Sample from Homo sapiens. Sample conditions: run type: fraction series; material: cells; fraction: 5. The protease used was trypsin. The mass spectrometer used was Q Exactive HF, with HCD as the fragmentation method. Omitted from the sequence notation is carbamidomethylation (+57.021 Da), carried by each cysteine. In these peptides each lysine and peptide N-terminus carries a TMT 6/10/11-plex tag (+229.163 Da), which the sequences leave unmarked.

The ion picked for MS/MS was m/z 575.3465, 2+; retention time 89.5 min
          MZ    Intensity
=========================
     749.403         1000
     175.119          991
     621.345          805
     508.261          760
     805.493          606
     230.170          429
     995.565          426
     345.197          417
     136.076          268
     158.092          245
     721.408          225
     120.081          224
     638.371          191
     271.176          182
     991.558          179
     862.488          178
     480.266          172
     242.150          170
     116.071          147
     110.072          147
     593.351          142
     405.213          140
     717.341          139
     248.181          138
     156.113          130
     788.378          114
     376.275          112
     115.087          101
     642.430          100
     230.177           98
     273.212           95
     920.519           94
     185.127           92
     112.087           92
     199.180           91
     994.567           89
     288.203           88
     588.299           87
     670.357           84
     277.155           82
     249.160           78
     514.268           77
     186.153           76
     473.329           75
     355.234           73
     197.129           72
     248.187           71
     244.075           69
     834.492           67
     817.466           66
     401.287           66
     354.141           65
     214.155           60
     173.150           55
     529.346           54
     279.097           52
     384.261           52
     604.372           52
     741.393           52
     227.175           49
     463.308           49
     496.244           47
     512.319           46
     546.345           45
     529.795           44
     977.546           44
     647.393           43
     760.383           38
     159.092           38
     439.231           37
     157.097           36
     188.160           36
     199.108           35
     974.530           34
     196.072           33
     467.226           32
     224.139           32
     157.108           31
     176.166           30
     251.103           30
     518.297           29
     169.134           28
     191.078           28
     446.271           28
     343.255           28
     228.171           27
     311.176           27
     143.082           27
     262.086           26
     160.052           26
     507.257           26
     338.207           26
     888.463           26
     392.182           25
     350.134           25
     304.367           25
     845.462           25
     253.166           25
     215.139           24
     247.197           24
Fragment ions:
175.12  y1
288.20  y2
401.29  y3
529.35  y4
642.43  y5
805.49  y6
345.20  b1
508.26  b2
621.35  b3
749.40  b4
862.49  b5
157.11  y1-H2O
158.09  y1-NH3
271.18  y2-NH3
384.26  y3-NH3
512.32  y4-NH3
845.46  b5-NH3
480.27  a2
593.35  a3
721.41  a4
834.49  a5
199.18  int. LL-CO
214.16  int. LQ-CO
227.18  int. LL
242.15  int. LQ
249.16  int. YL-CO
277.16  int. YL
355.23  int. LQL
405.21  int. YLQ
518.30  int. YLQL
112.09  imm R-NH3
136.08  imm Y
230.17  cleaved tag
Peptide call: DYLQLLR
ID confidence: confident
PTMs: only the fixed ones; Formula: C50[13C]4H89N12[15N]O14; Monoisotopic mass: 1148.6756 Da; Error: +2.4 ppm; Intensity explained: 63%; Cleavages seen: 6 of 6; Protein's organism: Homo sapiens; Precursor neutral mass: 1148.678 Da; Residues the ladder does not order: none